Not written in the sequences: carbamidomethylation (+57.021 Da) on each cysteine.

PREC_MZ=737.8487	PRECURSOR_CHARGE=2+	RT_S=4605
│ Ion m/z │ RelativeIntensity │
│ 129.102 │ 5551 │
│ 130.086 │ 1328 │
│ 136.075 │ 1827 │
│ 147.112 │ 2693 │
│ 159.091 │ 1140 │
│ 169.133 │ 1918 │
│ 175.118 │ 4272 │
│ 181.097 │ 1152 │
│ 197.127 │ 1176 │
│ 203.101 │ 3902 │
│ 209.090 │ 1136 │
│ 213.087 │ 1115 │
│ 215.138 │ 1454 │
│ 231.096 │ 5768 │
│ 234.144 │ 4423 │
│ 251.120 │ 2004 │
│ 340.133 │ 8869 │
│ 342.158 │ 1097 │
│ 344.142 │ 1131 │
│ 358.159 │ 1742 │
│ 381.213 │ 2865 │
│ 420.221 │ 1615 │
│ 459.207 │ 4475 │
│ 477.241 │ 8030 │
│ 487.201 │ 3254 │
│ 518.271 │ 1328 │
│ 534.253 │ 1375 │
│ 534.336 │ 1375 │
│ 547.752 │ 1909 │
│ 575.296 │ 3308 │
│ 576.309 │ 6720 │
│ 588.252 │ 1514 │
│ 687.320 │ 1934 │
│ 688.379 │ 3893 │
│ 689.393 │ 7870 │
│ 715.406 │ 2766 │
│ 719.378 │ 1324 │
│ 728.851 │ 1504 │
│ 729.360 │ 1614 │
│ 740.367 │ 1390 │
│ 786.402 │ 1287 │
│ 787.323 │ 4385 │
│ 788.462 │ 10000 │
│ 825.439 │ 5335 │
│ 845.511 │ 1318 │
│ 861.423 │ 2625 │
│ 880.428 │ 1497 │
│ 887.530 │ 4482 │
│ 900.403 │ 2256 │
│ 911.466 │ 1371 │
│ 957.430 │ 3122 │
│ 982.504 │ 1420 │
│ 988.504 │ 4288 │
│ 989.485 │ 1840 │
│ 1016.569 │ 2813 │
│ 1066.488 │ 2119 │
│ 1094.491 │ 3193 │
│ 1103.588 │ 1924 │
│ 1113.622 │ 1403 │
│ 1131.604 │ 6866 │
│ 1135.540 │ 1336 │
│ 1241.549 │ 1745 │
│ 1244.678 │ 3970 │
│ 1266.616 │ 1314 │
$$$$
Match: [-17.0265]-QPMFYHLGHFSK (prob. 99%)
Modifications: cyclisation to pyroglutamate on the N-terminus; Formula: C71H95N17O16S; Monoisotopic mass: 1473.6863 Da; Bonds covered: 10 of 11; Protein: Lysosomal acid glucosylceramidase (GBA1, P04062); Species: Homo sapiens
Interpreted peaks:
m/z 129.102: y1-H2O
m/z 130.086: y1-NH3
m/z 136.075: Imm-Y
m/z 147.112: y1
m/z 181.097: a2
m/z 209.090: b2
m/z 234.144: y2
m/z 340.133: b3
m/z 342.158: int. GHF
m/z 381.213: y3
m/z 459.207: a4
m/z 487.201: b4
m/z 518.271: y4
m/z 547.752: b9 2+
m/z 575.296: y5
m/z 688.379: y6
m/z 728.851: precursor-H2O 2+
m/z 787.323: b6
m/z 825.439: y7
m/z 900.403: b7
m/z 957.430: b8
m/z 988.504: y8
m/z 1066.488: a9
m/z 1094.491: b9
m/z 1241.549: b10
m/z 1266.616: y10

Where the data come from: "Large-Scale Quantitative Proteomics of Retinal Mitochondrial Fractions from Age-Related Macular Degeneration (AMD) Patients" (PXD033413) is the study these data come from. The sample originates from Homo sapiens. The sample: material: retinal pigment epithelium, organelle-enriched fraction; clinical group: early AMD (Minnesota Grading System stage 2). The proteins were cleaved with trypsin. Tandem mass spectra were obtained on Orbitrap Fusion Lumos.